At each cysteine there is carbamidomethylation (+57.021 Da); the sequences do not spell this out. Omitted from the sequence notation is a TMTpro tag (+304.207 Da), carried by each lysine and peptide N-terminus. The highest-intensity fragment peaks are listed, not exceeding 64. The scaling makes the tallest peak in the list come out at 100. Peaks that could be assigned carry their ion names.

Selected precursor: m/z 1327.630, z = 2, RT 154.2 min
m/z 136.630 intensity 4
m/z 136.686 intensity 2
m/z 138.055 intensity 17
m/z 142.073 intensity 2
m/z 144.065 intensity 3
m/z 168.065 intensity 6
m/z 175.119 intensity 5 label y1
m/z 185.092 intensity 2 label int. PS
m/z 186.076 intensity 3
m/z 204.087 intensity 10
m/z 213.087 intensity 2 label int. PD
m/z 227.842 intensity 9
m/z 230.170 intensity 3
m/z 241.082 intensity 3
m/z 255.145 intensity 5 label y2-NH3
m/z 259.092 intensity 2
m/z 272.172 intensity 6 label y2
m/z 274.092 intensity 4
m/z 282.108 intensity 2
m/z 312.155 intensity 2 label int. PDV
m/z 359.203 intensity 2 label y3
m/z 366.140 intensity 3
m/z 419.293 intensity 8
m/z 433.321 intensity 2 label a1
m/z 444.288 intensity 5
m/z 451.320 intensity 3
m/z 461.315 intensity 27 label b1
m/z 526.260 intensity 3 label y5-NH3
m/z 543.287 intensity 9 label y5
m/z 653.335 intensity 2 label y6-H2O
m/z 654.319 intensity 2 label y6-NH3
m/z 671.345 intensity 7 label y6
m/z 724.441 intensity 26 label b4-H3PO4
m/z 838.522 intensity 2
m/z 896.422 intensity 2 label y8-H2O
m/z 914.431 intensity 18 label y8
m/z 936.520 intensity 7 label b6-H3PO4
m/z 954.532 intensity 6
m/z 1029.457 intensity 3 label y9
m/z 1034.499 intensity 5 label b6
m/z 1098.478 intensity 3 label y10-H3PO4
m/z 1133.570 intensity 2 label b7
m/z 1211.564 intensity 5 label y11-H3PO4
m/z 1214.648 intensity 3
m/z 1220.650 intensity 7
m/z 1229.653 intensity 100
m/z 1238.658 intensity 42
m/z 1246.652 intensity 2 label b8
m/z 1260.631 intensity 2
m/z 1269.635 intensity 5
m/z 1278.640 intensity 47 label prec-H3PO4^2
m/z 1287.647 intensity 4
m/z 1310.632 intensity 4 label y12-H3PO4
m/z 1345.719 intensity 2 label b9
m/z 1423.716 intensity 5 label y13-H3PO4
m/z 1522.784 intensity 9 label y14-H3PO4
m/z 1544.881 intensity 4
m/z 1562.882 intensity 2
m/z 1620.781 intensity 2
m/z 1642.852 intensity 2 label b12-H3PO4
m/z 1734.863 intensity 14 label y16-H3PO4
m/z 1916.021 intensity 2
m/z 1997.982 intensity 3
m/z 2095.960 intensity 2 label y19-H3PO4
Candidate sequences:
  RPPS[+79.9663]PDVIVLS[+79.9663]DNEQPSSPR - secure
Order not fixed by the main ion series: P2-D6, L10-S11, N13-E14, P16-S17

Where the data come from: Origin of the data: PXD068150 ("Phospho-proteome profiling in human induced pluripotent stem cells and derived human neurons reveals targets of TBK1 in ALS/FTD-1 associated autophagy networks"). The sample originates from Homo sapiens. Digestion enzyme: trypsin. Which fragmentation method? HCD.